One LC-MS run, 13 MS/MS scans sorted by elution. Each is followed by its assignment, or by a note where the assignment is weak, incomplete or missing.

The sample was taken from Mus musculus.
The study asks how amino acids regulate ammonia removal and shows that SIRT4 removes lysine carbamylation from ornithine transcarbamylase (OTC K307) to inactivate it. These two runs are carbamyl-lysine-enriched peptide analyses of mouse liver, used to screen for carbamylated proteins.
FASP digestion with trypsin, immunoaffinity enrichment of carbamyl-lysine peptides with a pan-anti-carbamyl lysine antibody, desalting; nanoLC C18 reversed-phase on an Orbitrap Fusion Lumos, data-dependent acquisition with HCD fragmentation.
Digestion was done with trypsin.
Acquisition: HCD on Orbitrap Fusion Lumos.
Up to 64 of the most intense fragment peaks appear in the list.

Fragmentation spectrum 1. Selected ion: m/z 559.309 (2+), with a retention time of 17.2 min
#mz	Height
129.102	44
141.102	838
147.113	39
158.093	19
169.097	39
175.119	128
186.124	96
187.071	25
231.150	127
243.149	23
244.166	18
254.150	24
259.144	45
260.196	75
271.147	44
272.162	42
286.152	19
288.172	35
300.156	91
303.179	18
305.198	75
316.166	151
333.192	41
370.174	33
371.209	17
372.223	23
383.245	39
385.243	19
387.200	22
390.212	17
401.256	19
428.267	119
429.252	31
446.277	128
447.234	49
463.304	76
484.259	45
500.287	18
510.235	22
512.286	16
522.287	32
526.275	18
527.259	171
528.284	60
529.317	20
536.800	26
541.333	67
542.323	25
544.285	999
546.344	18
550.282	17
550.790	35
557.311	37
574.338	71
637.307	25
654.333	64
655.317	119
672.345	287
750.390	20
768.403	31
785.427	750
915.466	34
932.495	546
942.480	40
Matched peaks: 175.119 (y1 +R), 303.179 (y2 +Q), 390.212 (y3 +S), 447.234 (y4 +G), 544.285 (y5 +P), 672.345 (y6 +Q), 785.427 (y7 +L), 932.495 (y8 +F), 186.124 (b1 +(cam)-K), 333.192 (b2 +F), 446.277 (b3 +L), 574.338 (b4 +Q), 158.093 (y1-NH3), 286.152 (y2-NH3), 526.275 (y5-H2O), 527.259 (y5-NH3), 654.333 (y6-H2O), 655.317 (y6-NH3), 768.403 (y7-NH3), 915.466 (y8-NH3), 316.166 (b2-NH3), 428.267 (b3-H2O), 429.252 (b3-NH3), 557.311 (b4-NH3), 305.198 (a2), 546.344 (a4), 550.790 (prec-NH3++), 370.174 (internal QPGS)
Putative peptide: (cam)-KFLQPGSQR
Match probability: 0.45
Competing matches: K(cam)FLQPGSQR (0.40)

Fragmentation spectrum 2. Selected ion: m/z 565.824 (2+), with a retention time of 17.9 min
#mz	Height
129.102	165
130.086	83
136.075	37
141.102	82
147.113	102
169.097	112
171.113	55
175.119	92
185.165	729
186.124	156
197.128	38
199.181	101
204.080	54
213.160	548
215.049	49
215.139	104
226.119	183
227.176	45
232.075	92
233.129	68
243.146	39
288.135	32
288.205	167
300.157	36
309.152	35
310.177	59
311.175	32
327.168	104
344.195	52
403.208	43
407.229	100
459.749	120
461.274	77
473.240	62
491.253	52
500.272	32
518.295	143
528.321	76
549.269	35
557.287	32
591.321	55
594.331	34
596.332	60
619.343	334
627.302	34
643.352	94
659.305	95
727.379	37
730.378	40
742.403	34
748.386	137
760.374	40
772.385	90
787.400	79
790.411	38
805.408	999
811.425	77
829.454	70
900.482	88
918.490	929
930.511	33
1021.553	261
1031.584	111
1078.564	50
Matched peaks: 147.113 (y1 +K), 461.274 (y3 +K(cam)E), 518.295 (y4 +G), 619.343 (y5 +T), 310.177 (y5++), 748.386 (y6 +E), 805.408 (y7 +G), 403.208 (y7++), 918.490 (y8 +L), 459.749 (y8++), 1031.584 (y9 +L), 213.160 (b2 +VL), 129.102 (y1-H2O), 130.086 (y1-NH3), 730.378 (y6-H2O), 787.400 (y7-H2O), 900.482 (y8-H2O), 185.165 (a2), 171.113 (internal LG), 199.181 (internal LL-CO), 227.176 (internal LL), 243.146 (internal GK(cam)), 300.157 (internal LGE), 344.195 (internal TGK(cam)), 473.240 (internal ETGK(cam))
Putative peptide: VLLGETGK(cam)EK
Match probability: 0.70

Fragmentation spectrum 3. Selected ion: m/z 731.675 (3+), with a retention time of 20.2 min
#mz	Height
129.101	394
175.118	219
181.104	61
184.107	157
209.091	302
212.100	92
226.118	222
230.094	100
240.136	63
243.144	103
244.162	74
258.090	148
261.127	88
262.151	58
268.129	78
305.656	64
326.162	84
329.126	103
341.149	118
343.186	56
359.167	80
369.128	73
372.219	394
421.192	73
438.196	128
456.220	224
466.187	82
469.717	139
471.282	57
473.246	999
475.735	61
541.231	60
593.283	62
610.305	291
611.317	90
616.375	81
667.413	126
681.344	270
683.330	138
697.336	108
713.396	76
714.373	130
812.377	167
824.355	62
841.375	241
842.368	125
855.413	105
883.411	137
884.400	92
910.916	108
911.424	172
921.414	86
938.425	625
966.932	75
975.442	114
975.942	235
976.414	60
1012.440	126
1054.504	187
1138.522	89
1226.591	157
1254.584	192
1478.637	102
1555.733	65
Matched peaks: 175.118 (y1 +R), 262.151 (y2 +S), 473.246 (y4 +PN), 610.305 (y5 +H), 305.656 (y5++), 681.344 (y6 +A), 841.375 (y7 +C(cam)), 421.192 (y7++), 938.425 (y8 +P), 469.717 (y8++), 1138.522 (y10 +AE), 1478.637 (y13 +PQD), 910.916 (y15++ +WR), 975.442 (y16++ +E), 243.144 (b2 +NK), 714.373 (b5 +EWR), 1054.504 (b8 +PQD), 1254.584 (b10 +AE), 359.167 (y3-NH3), 456.220 (y4-NH3), 593.283 (y5-NH3), 824.355 (y7-NH3), 966.932 (y16-NH3++), 226.118 (b2-NH3), 541.231 (b4-NH3), 697.336 (b5-NH3), 1226.591 (a10), 230.094 (internal PC(cam)-CO), 258.090 (internal PC(cam)), 329.126 (internal PC(cam)A), 343.186 (internal WR), 466.187 (internal PC(cam)AH), 911.424 (y15++ 13C), 975.942 (y16++ 13C)
Putative peptide: NKEWRPQDAEPC(cam)AHPNSR with an M+1 precursor
Match probability: 0.98
Theoretical neutral mass: 2190.9977 Da
Protein match: Phosphoenolpyruvate carboxykinase, cytosolic [GTP] (Pck1, Q9Z2V4)
Taxon: Mus musculus

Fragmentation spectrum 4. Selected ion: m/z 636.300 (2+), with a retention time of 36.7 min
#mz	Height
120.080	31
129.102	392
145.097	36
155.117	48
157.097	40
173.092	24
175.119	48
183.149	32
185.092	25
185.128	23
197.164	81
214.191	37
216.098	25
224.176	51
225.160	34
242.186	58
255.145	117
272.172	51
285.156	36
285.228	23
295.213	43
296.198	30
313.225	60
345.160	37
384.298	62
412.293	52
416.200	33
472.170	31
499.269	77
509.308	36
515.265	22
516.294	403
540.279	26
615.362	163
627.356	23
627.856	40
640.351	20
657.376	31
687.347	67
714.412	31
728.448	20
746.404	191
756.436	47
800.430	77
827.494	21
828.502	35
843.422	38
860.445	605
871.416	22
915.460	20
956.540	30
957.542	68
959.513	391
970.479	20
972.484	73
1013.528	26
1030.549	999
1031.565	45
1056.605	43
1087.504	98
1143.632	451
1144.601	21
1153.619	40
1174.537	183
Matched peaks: 175.119 (y1 +R), 540.279 (y4 +TYT), 687.347 (y5 +F), 800.430 (y6 +I), 915.460 (y7 +D), 972.484 (y8 +G), 1087.504 (y9 +D), 1174.537 (y10 +S), 185.092 (b2 +PS), 472.170 (b5 +DGD), 157.097 (a2), 120.080 (imm. F)
Putative peptide: PSDGDIFTYTR
Match probability: 0.90
Theoretical neutral mass: 1270.5830 Da
Protein match: Aldehyde dehydrogenase 1A1 (Aldh1a1, P24549)
Taxon: Mus musculus

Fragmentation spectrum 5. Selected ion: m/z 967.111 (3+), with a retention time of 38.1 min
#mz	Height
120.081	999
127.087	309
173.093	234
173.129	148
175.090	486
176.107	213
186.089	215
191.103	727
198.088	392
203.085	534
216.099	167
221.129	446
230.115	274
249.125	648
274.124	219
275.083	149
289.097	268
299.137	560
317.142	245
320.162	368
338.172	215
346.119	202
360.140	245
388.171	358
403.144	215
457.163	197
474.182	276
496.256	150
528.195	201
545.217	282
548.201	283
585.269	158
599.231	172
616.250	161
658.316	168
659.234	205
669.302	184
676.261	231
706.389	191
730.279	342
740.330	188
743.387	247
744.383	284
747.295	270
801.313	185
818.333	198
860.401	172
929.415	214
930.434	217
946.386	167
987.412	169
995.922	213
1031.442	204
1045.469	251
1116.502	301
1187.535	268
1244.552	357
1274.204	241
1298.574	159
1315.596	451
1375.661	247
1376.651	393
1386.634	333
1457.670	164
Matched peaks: 191.103 (y2 +TA), 338.172 (y3 +F), 203.085 (b2 +AM), 274.124 (b3 +A), 388.171 (b4 +N), 548.201 (b5 +C(cam)), 676.261 (b6 +Q), 747.295 (b7 +A), 818.333 (b8 +A), 946.386 (b9 +Q), 995.922 (b20++), 1031.442 (b21++ +A), 173.093 (y2-H2O), 320.162 (y3-H2O), 659.234 (b6-NH3), 730.279 (b7-NH3), 801.313 (b8-NH3), 987.412 (b20-NH3++), 175.090 (a2), 198.088 (internal SGA-H2O), 216.099 (internal SGA), 346.119 (internal ANC(cam)), 403.144 (internal NC(cam)Q), 474.182 (internal ANC(cam)Q), 120.081 (imm. F)
Putative peptide: AMANC(cam)QAAQGQYVHTGSSGAAATQSLFTA
Match probability: 0.90
Theoretical neutral mass: 2898.3025 Da
Protein match: Fructose-bisphosphate aldolase B (Aldob, Q91Y97)
Taxon: Mus musculus

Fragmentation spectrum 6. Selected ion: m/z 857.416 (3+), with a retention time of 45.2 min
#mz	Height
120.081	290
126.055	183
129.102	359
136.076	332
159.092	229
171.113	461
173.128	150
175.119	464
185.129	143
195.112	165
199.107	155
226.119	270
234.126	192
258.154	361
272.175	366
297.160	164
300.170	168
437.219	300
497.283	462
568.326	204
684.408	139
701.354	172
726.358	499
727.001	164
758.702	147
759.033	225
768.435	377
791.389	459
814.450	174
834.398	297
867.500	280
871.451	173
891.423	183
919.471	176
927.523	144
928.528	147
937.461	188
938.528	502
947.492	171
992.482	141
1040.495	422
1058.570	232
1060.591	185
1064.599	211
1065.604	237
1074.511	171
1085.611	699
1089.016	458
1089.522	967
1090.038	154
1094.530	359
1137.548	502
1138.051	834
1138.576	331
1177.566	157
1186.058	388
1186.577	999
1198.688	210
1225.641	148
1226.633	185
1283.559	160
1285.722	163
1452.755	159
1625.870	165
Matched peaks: 175.119 (y1 +R), 437.219 (y3 +FD), 1283.559 (y11), 834.398 (y14++ +PMR), 1040.495 (y18++), 1089.016 (y19++ +P), 1137.548 (y20++ +P), 758.702 (y20+++), 1186.058 (y21++ +P), 199.107 (b2 +TP), 1177.566 (y21-NH3++), 171.113 (a2), 120.081 (imm. F), 136.076 (imm. Y), 759.033 (y20+++ 13C), 1089.522 (y19++ 13C), 1138.051 (y20++ 13C)
Putative peptide: TPPPPPAMIPMRPPYGYPGDFDR with an M+1 precursor
Match probability: 0.90
Theoretical neutral mass: 2568.2294 Da
Protein match: Lipolysis-stimulated lipoprotein receptor (Lsr, Q99KG5)
Taxon: Mus musculus

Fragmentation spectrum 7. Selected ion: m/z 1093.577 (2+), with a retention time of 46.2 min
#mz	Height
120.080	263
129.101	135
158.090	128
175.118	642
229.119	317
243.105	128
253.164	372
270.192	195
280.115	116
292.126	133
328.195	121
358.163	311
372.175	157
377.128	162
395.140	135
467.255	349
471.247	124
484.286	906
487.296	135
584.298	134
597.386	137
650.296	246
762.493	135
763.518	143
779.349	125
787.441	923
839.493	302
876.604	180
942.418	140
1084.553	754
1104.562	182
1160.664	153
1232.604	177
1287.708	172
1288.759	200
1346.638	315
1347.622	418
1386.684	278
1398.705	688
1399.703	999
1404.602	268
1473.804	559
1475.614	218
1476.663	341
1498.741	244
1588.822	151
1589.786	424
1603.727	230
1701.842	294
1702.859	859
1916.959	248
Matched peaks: 175.118 (y1 +R), 487.296 (y4 +QLA), 787.441 (y7 +VSN), 1232.604 (y11), 1346.638 (y12 +N), 1701.842 (y15 +ILE), 270.192 (b2 +IR), 484.286 (b4 +VD), 839.493 (b7 +ILE), 1398.705 (b12), 158.090 (y1-NH3), 253.164 (b2-NH3), 467.255 (b4-NH3), 1084.553 (prec-NH3++), 229.119 (internal DI), 471.247 (internal DILE), 1399.703 (b12 13C), 1702.859 (y15 13C)
Putative peptide: IRVDILENQAMDVSNQLAR with an M+1 precursor
Match probability: 0.85
Theoretical neutral mass: 2184.1321 Da
Protein match: Glutathione S-transferase Mu 4 (Gstm4, Q8R5I6)
Taxon: Mus musculus

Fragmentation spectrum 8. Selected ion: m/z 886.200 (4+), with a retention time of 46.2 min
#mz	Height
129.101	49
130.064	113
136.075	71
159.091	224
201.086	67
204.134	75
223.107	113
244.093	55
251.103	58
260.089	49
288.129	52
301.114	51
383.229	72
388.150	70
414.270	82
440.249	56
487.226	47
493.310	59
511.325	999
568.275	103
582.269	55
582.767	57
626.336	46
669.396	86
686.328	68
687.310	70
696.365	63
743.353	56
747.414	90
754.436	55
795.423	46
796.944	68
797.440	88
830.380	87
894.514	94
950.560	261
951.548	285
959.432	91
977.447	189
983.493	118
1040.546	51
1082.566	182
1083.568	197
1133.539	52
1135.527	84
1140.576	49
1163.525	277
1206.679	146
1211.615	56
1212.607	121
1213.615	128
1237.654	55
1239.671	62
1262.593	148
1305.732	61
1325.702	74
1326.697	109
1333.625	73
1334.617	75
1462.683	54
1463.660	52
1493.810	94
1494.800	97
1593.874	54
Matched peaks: 204.134 (y2 +GK), 414.270 (y4 +PL), 511.325 (y5 +P), 754.436 (y7 +KD), 950.560 (y9 +PV), 1206.679 (y12 +GAQ), 1305.732 (y13 +V), 1493.810 (y15 +GM), 747.414 (y15++), 796.944 (y16++ +V), 251.103 (b2 +SY), 686.328 (b6), 743.353 (b7 +G), 830.380 (b8 +S), 977.447 (b9 +F), 1163.525 (b10 +W), 582.269 (b10++), 1262.593 (b11 +V), 1333.625 (b12 +A), 1462.683 (b13 +E), 129.101 (y1-H2O), 959.432 (b9-H2O), 223.107 (a2), 1135.527 (a10), 201.086 (internal AE), 244.093 (internal DQ), 260.089 (internal SGD), 301.114 (internal GDQ), 440.249 (internal PVKD), 136.075 (imm. Y), 159.091 (imm. W), 582.767 (b10++ 13C), 797.440 (y16++ 13C), 1334.617 (b12 13C)
Putative peptide: SYLNAHGSFWVAESGDQVVGMVGAQPVKDPPLGK with an M+1 precursor
Match probability: 0.75
Competing matches: SYLNAHGSFWVAESGDQ(deam)VVGMVGAQPVKDPPLGK (0.25)
Protein match: N-acetyltransferase family 8 member 2 (Nat8f2, Q8CHQ9)
Taxon: Mus musculus

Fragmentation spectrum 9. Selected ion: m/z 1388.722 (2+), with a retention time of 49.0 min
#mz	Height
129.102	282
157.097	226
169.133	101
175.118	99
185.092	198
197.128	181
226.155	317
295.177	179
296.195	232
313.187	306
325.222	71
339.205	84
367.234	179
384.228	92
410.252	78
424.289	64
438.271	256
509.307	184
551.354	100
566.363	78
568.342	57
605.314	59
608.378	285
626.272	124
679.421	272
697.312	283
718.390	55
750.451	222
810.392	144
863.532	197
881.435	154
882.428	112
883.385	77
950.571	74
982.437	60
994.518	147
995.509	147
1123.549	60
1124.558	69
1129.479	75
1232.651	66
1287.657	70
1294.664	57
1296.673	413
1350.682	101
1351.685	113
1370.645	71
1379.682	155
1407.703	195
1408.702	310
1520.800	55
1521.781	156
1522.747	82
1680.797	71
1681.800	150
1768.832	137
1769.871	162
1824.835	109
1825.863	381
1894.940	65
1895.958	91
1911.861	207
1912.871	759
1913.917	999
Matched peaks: 175.118 (y1 +R), 626.272 (y4 +C(cam)QY), 697.312 (y5 +A), 810.392 (y6 +I), 881.435 (y7 +A), 994.518 (y8 +L), 1123.549 (y9 +E), 1350.682 (y12 +GGL), 1407.703 (y13 +G), 1520.800 (y14 +L), 1680.797 (y15 +C(cam)), 185.092 (b2 +SP), 313.187 (b3 +K), 509.307 (b5 +PV), 608.378 (b6 +V), 679.421 (b7 +A), 750.451 (b8 +A), 863.532 (b9 +I), 950.571 (b10 +S), 1124.558 (y22-H2O++), 295.177 (b3-H2O), 1521.781 (b17-NH3), 157.097 (a2), 296.195 (internal PVV), 325.222 (internal KPV), 367.234 (internal PVVA), 424.289 (internal KPVV), 438.271 (internal PVVAA), 551.354 (internal PVVAAI), 1351.685 (y12 13C), 1408.702 (y13 13C), 1681.800 (y15 13C)
Putative peptide: SPKPVVAAISGSC(cam)LGGGLELAIAC(cam)QYR with an M+2 precursor
Match probability: 0.99
Theoretical neutral mass: 2773.4255 Da
Protein match: Trifunctional enzyme subunit alpha, mitochondrial (Hadha, Q8BMS1)
Taxon: Mus musculus

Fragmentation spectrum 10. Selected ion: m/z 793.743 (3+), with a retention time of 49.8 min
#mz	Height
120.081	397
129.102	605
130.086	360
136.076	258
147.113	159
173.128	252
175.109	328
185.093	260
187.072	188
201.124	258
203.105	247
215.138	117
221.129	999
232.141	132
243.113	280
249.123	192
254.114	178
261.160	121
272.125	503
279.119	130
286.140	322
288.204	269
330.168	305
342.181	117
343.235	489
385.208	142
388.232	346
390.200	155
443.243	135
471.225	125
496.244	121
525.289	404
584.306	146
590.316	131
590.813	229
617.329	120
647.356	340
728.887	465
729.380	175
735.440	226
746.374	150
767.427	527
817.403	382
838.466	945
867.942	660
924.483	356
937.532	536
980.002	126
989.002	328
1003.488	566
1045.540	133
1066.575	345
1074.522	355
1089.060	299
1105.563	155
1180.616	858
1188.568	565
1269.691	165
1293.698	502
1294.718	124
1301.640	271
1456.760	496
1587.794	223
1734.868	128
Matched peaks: 232.141 (y2 +GR), 388.232 (y4 +GV), 525.289 (y5 +H), 767.427 (y7 +GK(cam)), 838.466 (y8 +A), 937.532 (y9 +V), 1066.575 (y10 +E), 1180.616 (y11 +N), 590.813 (y11++), 1293.698 (y12 +L), 647.356 (y12++), 1456.760 (y13 +Y), 728.887 (y13++), 1587.794 (y14 +M), 1734.868 (y15 +F), 867.942 (y15++), 924.483 (y16++ +L), 989.002 (y17++ +E), 1045.540 (y18++ +L), 1089.060 (y19++ +S), 203.105 (b2 +TT), 980.002 (y17-H2O++), 185.093 (b2-H2O), 272.125 (b3-H2O), 385.208 (b4-H2O), 175.109 (a2), 173.128 (internal SL-CO), 201.124 (internal SL), 261.160 (internal LF), 330.168 (internal SLE), 390.200 (internal ELF), 120.081 (imm. F), 136.076 (imm. Y)
Putative peptide: TTSLELFMYLNEVAGK(cam)HGVGR
Match probability: 0.75

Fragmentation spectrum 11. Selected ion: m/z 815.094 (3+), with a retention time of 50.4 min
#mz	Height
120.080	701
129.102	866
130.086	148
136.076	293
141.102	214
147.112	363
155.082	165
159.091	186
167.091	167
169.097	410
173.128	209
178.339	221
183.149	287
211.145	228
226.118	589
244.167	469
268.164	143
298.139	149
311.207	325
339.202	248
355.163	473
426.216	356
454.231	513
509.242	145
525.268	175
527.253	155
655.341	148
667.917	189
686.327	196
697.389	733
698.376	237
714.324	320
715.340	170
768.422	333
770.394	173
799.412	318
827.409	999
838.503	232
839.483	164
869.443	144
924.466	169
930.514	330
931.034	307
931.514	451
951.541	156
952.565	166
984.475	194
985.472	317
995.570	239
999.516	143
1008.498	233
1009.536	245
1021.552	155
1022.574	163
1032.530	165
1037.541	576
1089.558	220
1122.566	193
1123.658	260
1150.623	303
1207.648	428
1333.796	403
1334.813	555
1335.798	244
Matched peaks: 147.112 (y1 +K), 244.167 (y2 +P), 697.389 (y6), 768.422 (y7 +A), 1032.530 (y9 +TY), 1089.558 (y10 +G), 714.324 (b6), 827.409 (b7 +I), 924.466 (b8 +P), 1037.541 (b9 +I), 1150.623 (b10 +L), 1207.648 (b11 +G), 129.102 (y1-H2O), 130.086 (y1-NH3), 930.514 (y17-NH3++), 298.139 (b3-H2O), 355.163 (b4-H2O), 173.128 (a2), 686.327 (a6), 799.412 (a7), 454.231 (internal PQEV), 120.080 (imm. F), 136.076 (imm. Y)
Putative peptide: LSDGH(cam)FIPILGFGTYAPQEVPK
Match probability: 0.35
Competing matches: (cam)-LSDGHFIPILGFGTYAPQEVPK (0.30)

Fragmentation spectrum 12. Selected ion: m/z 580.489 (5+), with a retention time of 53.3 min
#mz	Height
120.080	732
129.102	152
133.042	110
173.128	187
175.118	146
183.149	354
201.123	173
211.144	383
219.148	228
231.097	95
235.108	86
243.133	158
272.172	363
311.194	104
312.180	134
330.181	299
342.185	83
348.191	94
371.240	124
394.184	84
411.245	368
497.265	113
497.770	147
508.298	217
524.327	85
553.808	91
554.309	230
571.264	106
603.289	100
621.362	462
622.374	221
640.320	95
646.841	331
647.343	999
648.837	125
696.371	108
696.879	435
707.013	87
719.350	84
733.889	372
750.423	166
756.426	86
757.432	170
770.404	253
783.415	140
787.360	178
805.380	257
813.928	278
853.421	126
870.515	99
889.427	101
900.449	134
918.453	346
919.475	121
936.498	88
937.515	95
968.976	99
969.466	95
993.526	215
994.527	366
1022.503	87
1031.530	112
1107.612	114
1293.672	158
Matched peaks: 175.118 (y1 +R), 312.180 (y2 +H), 411.245 (y3 +V), 524.327 (y4 +I), 311.194 (y5++ +P), 211.144 (b2 +PL), 342.185 (b3 +M), 508.298 (b10++), 1293.672 (b12 +FM), 647.343 (b12++), 183.149 (a2), 120.080 (imm. F), 133.042 (imm. C(cam))
Putative peptide: PLMPAIAHALFMDITHDNEC(cam)PIVHR
Match probability: 0.85
Theoretical neutral mass: 2897.4139 Da
Protein match: Glycogen debranching enzyme (Agl, F8VPN4)
Taxon: Mus musculus

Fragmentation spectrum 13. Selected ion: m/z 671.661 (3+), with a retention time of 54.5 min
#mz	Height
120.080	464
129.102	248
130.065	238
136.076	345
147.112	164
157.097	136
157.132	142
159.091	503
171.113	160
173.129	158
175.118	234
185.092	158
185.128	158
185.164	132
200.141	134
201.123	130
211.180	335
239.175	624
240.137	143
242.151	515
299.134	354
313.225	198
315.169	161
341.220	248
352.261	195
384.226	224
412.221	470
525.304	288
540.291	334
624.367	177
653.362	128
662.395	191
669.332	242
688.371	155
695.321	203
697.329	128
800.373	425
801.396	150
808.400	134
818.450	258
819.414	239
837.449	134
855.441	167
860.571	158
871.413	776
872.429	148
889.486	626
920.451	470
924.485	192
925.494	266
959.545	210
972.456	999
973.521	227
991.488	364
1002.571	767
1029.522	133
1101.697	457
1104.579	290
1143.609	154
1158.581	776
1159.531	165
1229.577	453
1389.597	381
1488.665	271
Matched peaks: 175.118 (y1 +R), 540.291 (y4 +HID), 669.332 (y5 +E), 800.373 (y6 +M), 871.413 (y7 +A), 972.456 (y8 +T), 1229.577 (y10 +AW), 1389.597 (y11 +C(cam)), 1488.665 (y12 +V), 801.396 (y13++ +I), 185.092 (b2 +PS), 299.134 (b3 +N), 412.221 (b4 +L), 525.304 (b5 +I), 624.367 (b6 +V), 855.441 (b8 +C(cam)A), 157.097 (a2), 384.226 (a4), 315.169 (internal SNL), 341.220 (internal NLI), 159.091 (imm. W)
Putative peptide: PSNLIVC(cam)AWTAMEHIDR
Match probability: 0.99
Theoretical neutral mass: 2011.9608 Da
Protein match: Phytanoyl-CoA dioxygenase, peroxisomal (Phyh, O35386)
Taxon: Mus musculus